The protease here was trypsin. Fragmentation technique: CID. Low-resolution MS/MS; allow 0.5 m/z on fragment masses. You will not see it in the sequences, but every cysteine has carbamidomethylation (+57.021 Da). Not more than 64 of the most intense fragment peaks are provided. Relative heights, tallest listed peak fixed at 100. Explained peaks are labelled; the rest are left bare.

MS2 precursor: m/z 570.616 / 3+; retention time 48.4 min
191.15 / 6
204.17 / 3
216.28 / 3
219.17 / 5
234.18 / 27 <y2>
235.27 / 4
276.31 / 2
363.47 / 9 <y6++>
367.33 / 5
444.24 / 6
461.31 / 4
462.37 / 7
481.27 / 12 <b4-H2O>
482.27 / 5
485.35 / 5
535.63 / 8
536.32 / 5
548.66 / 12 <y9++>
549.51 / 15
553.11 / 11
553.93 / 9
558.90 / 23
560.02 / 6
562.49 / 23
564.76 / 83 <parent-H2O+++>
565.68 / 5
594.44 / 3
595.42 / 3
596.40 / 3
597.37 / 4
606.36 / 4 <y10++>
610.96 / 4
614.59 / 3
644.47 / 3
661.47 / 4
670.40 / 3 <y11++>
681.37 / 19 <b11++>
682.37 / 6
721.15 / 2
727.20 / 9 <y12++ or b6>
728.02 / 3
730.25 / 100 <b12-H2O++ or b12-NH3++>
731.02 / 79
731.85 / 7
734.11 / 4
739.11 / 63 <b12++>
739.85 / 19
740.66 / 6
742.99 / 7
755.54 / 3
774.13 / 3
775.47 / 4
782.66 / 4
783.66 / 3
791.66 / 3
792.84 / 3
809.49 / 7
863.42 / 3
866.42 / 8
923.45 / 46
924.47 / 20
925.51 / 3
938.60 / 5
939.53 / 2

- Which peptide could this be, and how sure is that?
  QEIKDIEEGRYDSK (confident, 99%)

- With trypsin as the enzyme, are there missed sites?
  missed=2; after K4 and R10.